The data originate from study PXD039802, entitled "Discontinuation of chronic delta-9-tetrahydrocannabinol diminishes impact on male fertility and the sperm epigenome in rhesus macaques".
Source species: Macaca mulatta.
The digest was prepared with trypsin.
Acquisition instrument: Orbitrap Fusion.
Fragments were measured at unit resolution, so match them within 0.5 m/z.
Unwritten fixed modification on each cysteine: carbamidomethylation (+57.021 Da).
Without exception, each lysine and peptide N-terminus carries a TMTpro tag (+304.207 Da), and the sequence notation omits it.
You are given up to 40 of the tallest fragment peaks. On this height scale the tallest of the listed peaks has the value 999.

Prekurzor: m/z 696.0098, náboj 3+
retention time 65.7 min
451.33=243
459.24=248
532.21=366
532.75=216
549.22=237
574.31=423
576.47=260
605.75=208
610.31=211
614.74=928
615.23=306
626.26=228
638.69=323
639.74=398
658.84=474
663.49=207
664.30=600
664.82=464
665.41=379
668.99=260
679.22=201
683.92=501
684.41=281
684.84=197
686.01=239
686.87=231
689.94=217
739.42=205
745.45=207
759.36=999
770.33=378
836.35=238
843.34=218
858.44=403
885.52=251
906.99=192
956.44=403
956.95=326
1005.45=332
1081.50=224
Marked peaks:
759.36	y7
614.74	b8 2+
664.30	b9 2+
683.92	b10-H2O 2+
658.84	y12 2+
574.31	y5
858.44	y8
956.44	b15 2+
770.33	b4
1005.45	y9
459.24	y4
451.33	a2
1081.50	b7
843.34	b13 2+
689.94	parent-H2O 3+
610.31	b3 or y11 2+
605.75	b8-H2O 2+
906.99	b14 2+
Call: SSMCPTIM(ox)VGQDGQVR
Conf.: 0.90
Modifications: oxidation on M8
Chemical formula: C78[13C]7H145N23[15N]2O29S3
Monoisotopic mass: 2084.9978 Da
Precursor mass error: +4.7 ppm
Explained intensity: 54%
Bond coverage: 9 of 15
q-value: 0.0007